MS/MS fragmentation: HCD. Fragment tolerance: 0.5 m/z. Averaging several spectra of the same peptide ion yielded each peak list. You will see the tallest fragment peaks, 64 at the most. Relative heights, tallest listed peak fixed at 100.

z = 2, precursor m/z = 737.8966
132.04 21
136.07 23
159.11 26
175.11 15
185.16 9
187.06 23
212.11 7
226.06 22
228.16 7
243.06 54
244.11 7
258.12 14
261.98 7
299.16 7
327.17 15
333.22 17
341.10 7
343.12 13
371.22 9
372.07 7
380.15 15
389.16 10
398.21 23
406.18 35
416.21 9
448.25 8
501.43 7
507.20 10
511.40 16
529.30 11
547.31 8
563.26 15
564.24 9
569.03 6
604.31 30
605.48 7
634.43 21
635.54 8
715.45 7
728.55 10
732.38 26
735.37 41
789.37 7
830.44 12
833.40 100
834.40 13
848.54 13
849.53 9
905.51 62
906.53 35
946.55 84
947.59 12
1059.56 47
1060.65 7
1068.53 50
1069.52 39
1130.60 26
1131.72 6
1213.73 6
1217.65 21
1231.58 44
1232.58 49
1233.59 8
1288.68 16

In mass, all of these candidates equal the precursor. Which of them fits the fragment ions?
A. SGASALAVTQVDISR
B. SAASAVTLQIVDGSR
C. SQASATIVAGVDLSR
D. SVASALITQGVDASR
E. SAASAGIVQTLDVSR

Answer D: SVASALITQGVDASR.

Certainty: confident, 99%
What each peak is:
175.11  y1
333.22  y3
448.25  y4
547.31  y5
604.31  y6
732.38  y7
833.40  y8
946.55  y9
1059.56  y10
1130.60  y11
1217.65  y12
1288.68  y13
187.06  b2
258.12  b3
416.21  b5
529.30  b6
1213.73  b13
327.17  b4-H2O
398.21  b5-H2O
511.40  b6-H2O
159.11  a2
501.43  a6
605.48  y6 iso1
834.40  y8 iso1
947.59  y9 iso1
1060.65  y10 iso1
1131.72  y11 iso1